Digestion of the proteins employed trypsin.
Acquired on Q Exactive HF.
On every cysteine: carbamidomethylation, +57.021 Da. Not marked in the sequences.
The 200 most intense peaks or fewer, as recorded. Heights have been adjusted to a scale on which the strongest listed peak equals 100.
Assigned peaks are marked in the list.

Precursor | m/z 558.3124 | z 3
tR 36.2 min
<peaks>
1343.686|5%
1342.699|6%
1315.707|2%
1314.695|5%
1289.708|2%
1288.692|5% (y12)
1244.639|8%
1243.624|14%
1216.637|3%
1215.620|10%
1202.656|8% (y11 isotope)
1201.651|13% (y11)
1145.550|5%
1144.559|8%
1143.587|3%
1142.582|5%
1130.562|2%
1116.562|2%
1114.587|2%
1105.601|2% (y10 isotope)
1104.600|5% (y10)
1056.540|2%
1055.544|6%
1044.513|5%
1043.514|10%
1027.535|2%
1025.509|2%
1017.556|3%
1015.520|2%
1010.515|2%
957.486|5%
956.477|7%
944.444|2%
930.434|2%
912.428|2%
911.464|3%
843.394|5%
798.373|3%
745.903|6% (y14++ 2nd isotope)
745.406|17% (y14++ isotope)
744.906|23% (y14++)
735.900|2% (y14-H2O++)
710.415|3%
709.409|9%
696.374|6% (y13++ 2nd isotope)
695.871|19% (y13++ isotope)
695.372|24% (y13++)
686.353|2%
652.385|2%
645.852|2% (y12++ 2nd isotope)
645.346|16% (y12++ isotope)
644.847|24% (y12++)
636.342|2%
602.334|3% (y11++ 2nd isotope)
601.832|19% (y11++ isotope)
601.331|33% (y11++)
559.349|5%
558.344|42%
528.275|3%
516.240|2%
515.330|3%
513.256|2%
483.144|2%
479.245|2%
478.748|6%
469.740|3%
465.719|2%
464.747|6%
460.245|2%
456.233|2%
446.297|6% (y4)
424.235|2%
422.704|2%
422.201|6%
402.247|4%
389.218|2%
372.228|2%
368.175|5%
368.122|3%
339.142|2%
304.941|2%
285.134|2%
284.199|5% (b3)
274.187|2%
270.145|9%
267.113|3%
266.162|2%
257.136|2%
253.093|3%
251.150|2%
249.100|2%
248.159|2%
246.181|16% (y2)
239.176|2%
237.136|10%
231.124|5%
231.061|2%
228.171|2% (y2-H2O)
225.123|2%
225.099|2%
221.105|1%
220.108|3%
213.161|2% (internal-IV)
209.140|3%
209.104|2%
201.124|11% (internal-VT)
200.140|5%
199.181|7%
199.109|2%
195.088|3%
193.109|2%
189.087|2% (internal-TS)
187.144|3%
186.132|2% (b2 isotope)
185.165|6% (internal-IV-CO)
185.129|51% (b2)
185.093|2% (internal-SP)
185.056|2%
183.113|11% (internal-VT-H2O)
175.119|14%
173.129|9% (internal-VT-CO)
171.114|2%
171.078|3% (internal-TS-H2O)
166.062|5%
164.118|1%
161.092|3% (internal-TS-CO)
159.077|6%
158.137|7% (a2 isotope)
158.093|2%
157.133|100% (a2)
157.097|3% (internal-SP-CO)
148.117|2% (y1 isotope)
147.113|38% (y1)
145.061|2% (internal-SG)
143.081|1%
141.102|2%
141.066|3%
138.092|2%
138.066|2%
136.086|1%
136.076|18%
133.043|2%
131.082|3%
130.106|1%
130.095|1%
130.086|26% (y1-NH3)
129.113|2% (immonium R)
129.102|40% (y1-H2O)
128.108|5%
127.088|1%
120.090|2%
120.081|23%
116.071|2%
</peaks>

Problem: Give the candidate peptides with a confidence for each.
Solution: AIVTSPSGQRTESLVK
P(correct): 99%
Close rivals: none found

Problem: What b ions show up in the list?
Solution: b2 and b3.

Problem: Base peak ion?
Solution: The peak at m/z 157.133 belongs to a2, i.e. the first 2 residues (AI), charge 1+, minus CO.

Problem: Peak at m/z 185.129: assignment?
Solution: The ion at m/z 185.129 is b2, corresponding to the first 2 residues (AI), charge 1+.

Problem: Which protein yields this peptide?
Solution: Uncharacterized protein (DPMN_118122, A0A9D4JN80), residues 2524 to 2539.